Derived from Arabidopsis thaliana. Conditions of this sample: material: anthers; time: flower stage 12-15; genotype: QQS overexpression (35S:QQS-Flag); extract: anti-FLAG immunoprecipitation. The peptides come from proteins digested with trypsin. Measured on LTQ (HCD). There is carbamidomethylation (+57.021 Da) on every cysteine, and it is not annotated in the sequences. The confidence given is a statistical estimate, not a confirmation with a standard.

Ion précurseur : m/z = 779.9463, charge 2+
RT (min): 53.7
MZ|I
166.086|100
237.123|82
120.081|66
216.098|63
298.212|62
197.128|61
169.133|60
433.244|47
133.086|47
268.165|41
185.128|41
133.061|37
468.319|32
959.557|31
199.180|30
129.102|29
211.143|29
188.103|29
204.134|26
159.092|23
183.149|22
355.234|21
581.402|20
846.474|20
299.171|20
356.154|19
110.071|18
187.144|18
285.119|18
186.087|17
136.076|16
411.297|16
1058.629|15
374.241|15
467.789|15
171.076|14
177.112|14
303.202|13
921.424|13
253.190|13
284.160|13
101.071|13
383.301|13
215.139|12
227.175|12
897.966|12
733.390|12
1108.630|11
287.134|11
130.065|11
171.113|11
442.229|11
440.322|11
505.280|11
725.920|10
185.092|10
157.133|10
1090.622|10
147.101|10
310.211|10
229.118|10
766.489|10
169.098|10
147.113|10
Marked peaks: 101.07 (imm Q) | 120.08 (imm F) | 157.13 (a2) | 166.09 (y1) | 185.13 (b2) | 237.12 (y2) | 268.17 (PVA internal) | 284.16 (SPV internal) | 298.21 (b3) | 299.17 (LGQ internal) | 355.23 (ALIG internal) | 383.30 (a4) | 411.30 (b4) | 433.24 (y4) | 440.32 (a5) | 468.32 (b5) | 581.40 (b6) | 766.49 (b8) | 1108.63 (b12-H2O)
Best candidate: IALIGLGQSVSSPVAF
Assignment confidence: 99%
Close rivals: none
Monoisotopic mass: 1557.8766 Da | Explained intensity: 41% | Termini: one end was not made by the enzyme